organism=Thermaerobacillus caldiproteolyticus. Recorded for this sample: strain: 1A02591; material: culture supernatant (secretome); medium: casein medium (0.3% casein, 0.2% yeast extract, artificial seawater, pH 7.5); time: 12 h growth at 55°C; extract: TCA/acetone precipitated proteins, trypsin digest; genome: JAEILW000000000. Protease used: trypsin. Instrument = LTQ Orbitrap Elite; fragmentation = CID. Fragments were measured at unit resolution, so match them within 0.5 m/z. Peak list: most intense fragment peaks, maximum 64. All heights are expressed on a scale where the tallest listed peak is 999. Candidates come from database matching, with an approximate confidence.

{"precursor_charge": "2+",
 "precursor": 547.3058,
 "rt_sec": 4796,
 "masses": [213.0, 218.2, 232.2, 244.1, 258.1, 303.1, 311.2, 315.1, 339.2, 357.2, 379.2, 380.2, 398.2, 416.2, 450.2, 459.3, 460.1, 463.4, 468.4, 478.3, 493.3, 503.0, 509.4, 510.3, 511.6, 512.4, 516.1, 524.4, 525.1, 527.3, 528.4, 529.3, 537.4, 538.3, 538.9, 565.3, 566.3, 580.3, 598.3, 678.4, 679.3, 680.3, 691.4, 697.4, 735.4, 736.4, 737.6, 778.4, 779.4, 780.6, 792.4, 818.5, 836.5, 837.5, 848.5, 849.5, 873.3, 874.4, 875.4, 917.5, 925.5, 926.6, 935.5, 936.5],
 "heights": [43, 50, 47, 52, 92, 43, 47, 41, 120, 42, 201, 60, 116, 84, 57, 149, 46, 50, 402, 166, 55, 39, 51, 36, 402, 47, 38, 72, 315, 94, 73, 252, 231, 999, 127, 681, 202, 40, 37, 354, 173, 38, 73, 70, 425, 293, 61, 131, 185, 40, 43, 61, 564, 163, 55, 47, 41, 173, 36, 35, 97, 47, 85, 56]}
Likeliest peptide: TGVGTLSVFGR (very strong)
Formula: C48H80N14O15
Error: +3.9 ppm
Share of listed intensity explained: 59%
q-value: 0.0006
Neutral mass: 1092.597 Da
Fragment ions: 232.2 [y2], 379.2 [y3], 478.3 [y4], 565.3 [y5], 678.4 [y6], 779.4 [y7], 836.5 [y8], 935.5 [y9], 468.4 [y9 2+], 258.1 [b3], 315.1 [b4], 416.2 [b5], 529.3 [b6], 818.5 [y8-H2O], 917.5 [y9-H2O], 459.3 [y9-H2O 2+], 398.2 [b5-H2O], 598.3 [b7-H2O], 697.4 [b8-H2O], 538.3 [precursor-H2O 2+], 380.2 [y3 isotope], 566.3 [y5 isotope], 679.3 [y6 isotope], 780.6 [y7 isotope], 837.5 [y8 isotope], 936.5 [y9 isotope]